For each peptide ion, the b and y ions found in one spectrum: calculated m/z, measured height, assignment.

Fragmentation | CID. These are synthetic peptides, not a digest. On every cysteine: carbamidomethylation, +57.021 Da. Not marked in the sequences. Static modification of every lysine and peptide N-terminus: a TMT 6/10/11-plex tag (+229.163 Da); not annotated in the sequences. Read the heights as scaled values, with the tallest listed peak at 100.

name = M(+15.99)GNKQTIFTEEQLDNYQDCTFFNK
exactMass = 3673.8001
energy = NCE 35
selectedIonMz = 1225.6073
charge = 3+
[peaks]
376.2757: 6 (y1)
377.2056: 1 (b1)
490.3187: 11 (y2)
517.2969: 1 (b5(2+))
567.8207: 2 (b6(2+))
624.3627: 7 (b7(2+))
637.3871: 20 (y3)
697.8970: 7 (b8(2+))
726.3450: 1 (y9(2+))
748.4208: 5 (b9(2+))
784.4555: 20 (y4)
812.9421: 18 (b10(2+))
877.4634: 21 (b11(2+))
885.5032: 17 (y5)
897.4219: 1 (y12(2+))
905.5279: 1 (b4)
941.4927: 37 (b12(2+))
961.4512: 1 (y13(2+))
998.0347: 22 (b13(2+))
1025.9725: 1 (y14(2+))
1033.5864: 5 (b5)
1045.5338: 51 (y6)
1055.5482: 100 (b14(2+))
1090.4938: 2 (y15(2+))
1112.5696: 22 (b15(2+))
1134.6342: 6 (b6)
1141.0177: 2 (y16(2+))
1160.5608: 48 (y7)
1194.1013: 54 (b16(2+))
1214.5519: 5 (y17(2+))
1247.7183: 10 (b7)
1258.1306: 33 (b17(2+))
1271.0939: 5 (y18(2+))
1288.6194: 39 (y8)
1315.6440: 62 (b18(2+))
1394.7866: 7 (b8)
1395.6594: 12 (b19(2+))
1446.1832: 12 (b20(2+))
1451.6826: 22 (y9)
1495.8344: 4 (b9)
1519.7174: 22 (b21(2+))
1565.7256: 59 (y10)
1593.2516: 21 (b22(2+))
1621.2975: 1 (y22(2+))
1624.8770: 7 (b10)
1649.8082: 17 (y23(2+))
1680.7526: 40 (y11)
1753.9194: 6 (b11)
1793.8365: 13 (y12)
1881.9780: 5 (b12)
1921.8951: 9 (y13)
1995.0621: 2 (b13)
END

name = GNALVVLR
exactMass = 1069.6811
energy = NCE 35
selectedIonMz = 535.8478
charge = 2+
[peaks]
175.1190: 31 (y1)
287.1917: 6 (b1)
288.2030: 6 (y2)
387.2714: 6 (y3)
401.2346: 9 (b2)
472.2717: 21 (b3)
486.3398: 7 (y4)
585.3558: 56 (b4)
599.4239: 8 (y5)
670.4610: 10 (y6)
684.4242: 100 (b5)
783.4926: 85 (b6)
784.5040: 56 (y7)
896.5767: 40 (b7)
END

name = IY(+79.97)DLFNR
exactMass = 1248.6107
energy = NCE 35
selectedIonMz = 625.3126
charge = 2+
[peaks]
289.1619: 7 (y2)
343.2543: 6 (b1)
436.2303: 8 (y3)
549.3143: 91 (y4)
586.2839: 63 (b2)
664.3413: 2 (y5)
701.3109: 100 (b3)
814.3950: 23 (b4)
907.3710: 8 (y6)
961.4634: 20 (b5)
1075.5062: 18 (b6)
END

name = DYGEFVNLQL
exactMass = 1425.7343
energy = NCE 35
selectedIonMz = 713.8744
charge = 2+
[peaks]
260.1605: 36 (y2)
345.1971: 8 (b1)
487.2875: 52 (y4)
565.2819: 28 (b3)
694.3245: 40 (b4)
733.4243: 20 (y6)
841.3929: 40 (b5)
862.4669: 12 (y7)
940.4614: 100 (b6)
1054.5043: 56 (b7)
1082.5516: 8 (y9)
1167.5884: 100 (b8)
END

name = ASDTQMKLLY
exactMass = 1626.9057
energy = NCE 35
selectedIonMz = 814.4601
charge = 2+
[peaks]
301.2073: 4 (b1)
388.2393: 2 (b2)
503.2663: 39 (b3)
604.3140: 4 (b4)
610.8391: 46 (b7(2+))
667.3812: 69 (b8(2+))
723.9232: 100 (b9(2+))
732.3726: 28 (b5)
765.5072: 7 (y4)
863.4130: 5 (b6)
896.5477: 12 (y5)
1024.6062: 4 (y6)
1125.6539: 37 (y7)
1240.6809: 3 (y8)
1327.7129: 9 (y9)
END

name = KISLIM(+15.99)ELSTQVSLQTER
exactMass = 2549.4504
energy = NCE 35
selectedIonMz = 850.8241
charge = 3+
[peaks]
350.7597: 6 (b2(2+))
394.2757: 11 (b3(2+))
405.2092: 17 (y3)
450.8178: 17 (b4(2+))
507.3598: 33 (b5(2+))
533.2678: 22 (y4)
580.8775: 33 (b6(2+))
587.4281: 6 (b1)
631.3409: 11 (y11(2+))
645.3988: 78 (b7(2+))
646.3519: 33 (y5)
695.8622: 6 (y12(2+))
700.5121: 17 (b2)
701.9409: 100 (b8(2+))
733.3839: 78 (y6)
745.4568: 50 (b9(2+))
787.5442: 44 (b3)
795.9807: 28 (b10(2+))
825.9220: 28 (y14(2+))
832.4523: 94 (y7)
860.0099: 28 (b11(2+))
900.6282: 17 (b4)
909.5442: 78 (b12(2+))
925.9800: 11 (y16(2+))
953.0602: 22 (b13(2+))
960.5109: 39 (y8)
982.5221: 6 (y17(2+))
1009.6022: 17 (b14(2+))
1013.7123: 17 (b5)
1061.5586: 44 (y9)
1073.6315: 33 (b15(2+))
1148.5906: 61 (y10)
1160.7477: 17 (b6)
1188.6766: 28 (b17(2+))
1261.6747: 17 (y11)
1390.7173: 6 (y12)
END